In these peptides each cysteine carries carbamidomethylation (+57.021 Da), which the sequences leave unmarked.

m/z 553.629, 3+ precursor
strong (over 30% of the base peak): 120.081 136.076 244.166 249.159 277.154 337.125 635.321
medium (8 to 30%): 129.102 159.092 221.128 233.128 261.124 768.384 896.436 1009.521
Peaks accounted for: 136.076 [imm(Y)], 249.159 [a2], 277.154 [b2], 635.321 [y10^2], 244.166 [y2], 233.128 [internal PY-CO], 1009.521 [y8], 129.102 [y1-H2O], 896.436 [y7], 261.124 [internal PY], 159.092 [imm(W)], 768.384 [y6]
Best hit: IYLPYLQNWSHPK (0.99)
PTMs: none | Formula: C81H115N19O19 | Monoisotopic mass: 1657.8617 Da | Backbone bonds with an ion: 6 of 12 | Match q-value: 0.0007 | From protein: Ubiquitin-conjugating enzyme E2 variant 3 (UEVLD, Q8IX04) | Location: 109-121 | Protein's organism: Homo sapiens | Measured neutral mass: 1657.865 Da | Residues the ladder does not order: I1-Y2, P4-Y5, N8-H11, P12-K13

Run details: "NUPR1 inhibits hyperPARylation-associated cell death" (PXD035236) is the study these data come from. This sample is of Homo sapiens origin. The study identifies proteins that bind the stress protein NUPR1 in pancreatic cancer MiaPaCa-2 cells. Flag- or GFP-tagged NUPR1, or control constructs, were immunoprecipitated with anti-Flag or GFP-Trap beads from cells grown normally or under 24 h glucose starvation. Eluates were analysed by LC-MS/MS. Recorded for this sample: strain: MiaPaCa-2; material: cell lysate immunoprecipitate; treatment: control (complete DMEM); time: 24 h; extract: anti-GFP immunoprecipitation (GFP-Trap). Enzyme: trypsin. The instrument in this experiment was Q Exactive Plus; ions were fragmented by HCD.